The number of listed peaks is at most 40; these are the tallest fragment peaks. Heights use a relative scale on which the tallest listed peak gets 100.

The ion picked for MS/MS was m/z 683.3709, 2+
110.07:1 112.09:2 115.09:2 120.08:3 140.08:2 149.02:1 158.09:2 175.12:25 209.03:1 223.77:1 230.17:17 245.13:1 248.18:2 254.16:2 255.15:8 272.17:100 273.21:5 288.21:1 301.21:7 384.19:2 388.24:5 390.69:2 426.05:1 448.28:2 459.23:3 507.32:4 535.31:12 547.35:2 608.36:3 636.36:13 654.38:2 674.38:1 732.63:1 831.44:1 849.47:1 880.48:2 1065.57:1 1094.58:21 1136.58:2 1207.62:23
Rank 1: [+229.1629]-ASFTPFVDPR [firm]
Mods: a TMT 6/10/11-plex tag on the N-terminus | Elemental formula: C61[13C]4H97N14[15N]O17 | Monoisotopic mass: 1364.7291 Da | Share of listed intensity explained: 83% | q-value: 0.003 | Taxon: Mus musculus | Measured neutral mass: 1364.727 Da
Fragment annotation: Imm-R-NH3 (112.09); Imm-F (120.08); y1-NH3 (158.09); y1 (175.12); cleaved tag (230.17); internal PF (245.13); y2-H2O (254.16); y2-NH3 (255.15); y2 (272.17); a1 (273.21); b1 (301.21); b2 (388.24); internal PFVD (459.23); a3 (507.32); b3 (535.31); a4 (608.36); b4 (636.36); precursor-H2O^2+ (674.38); y7 (831.44); b6 (880.48); b8 (1094.58)

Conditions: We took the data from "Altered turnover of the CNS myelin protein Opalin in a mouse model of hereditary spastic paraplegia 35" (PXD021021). The sample was prepared from Mus musculus. Digestion of the proteins employed trypsin. Tandem mass spectra were obtained on LTQ Orbitrap Velos. Fragment m/z values are singly charged equivalents where a charge could be assigned, and as recorded otherwise.